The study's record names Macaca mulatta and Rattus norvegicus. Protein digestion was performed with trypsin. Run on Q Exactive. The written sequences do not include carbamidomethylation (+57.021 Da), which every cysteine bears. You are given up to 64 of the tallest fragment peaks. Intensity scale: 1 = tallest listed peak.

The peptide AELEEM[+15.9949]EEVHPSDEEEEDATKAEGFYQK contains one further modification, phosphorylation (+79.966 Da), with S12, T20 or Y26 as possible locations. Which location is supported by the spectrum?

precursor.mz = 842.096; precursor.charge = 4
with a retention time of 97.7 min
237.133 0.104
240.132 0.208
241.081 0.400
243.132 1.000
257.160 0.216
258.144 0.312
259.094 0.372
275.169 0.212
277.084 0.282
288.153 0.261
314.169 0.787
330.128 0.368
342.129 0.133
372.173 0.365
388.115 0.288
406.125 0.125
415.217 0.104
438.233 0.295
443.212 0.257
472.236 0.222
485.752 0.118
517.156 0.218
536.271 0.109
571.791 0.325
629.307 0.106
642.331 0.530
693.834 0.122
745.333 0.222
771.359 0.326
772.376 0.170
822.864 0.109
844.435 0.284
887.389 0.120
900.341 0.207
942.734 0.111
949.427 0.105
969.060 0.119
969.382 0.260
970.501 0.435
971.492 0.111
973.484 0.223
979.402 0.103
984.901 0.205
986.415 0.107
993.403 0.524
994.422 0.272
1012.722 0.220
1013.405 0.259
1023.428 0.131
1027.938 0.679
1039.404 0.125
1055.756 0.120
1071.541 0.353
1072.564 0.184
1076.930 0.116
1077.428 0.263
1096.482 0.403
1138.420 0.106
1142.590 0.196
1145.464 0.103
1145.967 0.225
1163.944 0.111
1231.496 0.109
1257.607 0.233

The ions y10^2 at 571.791, y9 at 1071.541 and y11 at 1257.607 fit S12 and not T20. A fit to y5 at 642.331, y8 at 970.501 and y9 at 1071.541 is obtained with S12 and not with Y26. The modification is assigned to S12: AELEEM[+15.9949]EEVHPS[+79.9663]DEEEEDATKAEGFYQK.

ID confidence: 0.99
Identified fragments: internal-EL 243.132, b3 314.169, y18-H3PO4^2 1027.938, y5 642.331, y8 970.501, y19-H3PO4^2 1096.482, internal-EE-H2O 241.081, internal-EE 259.094, internal-ELE 372.173, y9 1071.541, y6 771.359, y10^2 571.791, y2-NH3 258.144, y3 438.233, internal-EEM[+15.9949]-H2O 388.115, internal-EM[+15.9949] 277.084, y18^2 13C 1077.428, b4 443.212, y11 1257.607, y19^2 13C 1145.967, y2-H2O 257.160, y2 275.169, y10 1142.590, internal-EEM[+15.9949] 406.125, y12^2 693.834, y15^2 887.389, y26^3 1055.756, y8^2 485.752, y18^2 1076.930, y14^2 822.864, y9^2 536.271, y11^2 629.307, a4 415.217, internal-VH 237.133, y17-H3PO4^2 979.402, y19^2 1145.464